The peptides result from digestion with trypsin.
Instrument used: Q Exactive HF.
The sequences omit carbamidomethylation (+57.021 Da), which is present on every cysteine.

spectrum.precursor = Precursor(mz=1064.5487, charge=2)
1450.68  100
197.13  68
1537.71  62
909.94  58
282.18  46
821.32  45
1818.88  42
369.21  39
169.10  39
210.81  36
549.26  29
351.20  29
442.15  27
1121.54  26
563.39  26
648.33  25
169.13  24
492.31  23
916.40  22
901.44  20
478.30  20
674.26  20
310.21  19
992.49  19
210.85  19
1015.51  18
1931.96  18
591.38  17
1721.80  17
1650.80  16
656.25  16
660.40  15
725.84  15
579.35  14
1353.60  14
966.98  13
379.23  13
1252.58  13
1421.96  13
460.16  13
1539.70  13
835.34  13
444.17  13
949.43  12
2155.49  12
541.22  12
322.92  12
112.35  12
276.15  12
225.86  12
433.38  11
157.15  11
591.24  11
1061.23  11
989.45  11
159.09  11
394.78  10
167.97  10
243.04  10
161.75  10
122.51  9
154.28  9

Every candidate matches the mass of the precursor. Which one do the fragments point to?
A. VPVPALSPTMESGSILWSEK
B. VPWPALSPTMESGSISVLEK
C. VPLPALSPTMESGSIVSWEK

(C)

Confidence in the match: 99%
Ion assignments: 276.15 (y2), 549.26 (y4), 648.33 (y5), 992.49 (y9), 1121.54 (y10), 1252.58 (y11), 1450.68 (y13), 725.84 (y13²⁺), 1537.71 (y14), 1650.80 (y15), 1818.88 (y17), 909.94 (y17²⁺), 1931.96 (y18), 197.13 (b2), 310.21 (b3), 478.30 (b5), 591.38 (b6), 660.40 (b7-H2O), 169.13 (a2), 563.39 (a6), 169.10 (internal PA), 282.18 (internal LPA), 369.21 (internal PALS), 379.23 (internal PLPA), 492.31 (internal PLPAL), 579.35 (internal PLPALS), 159.09 (W immonium)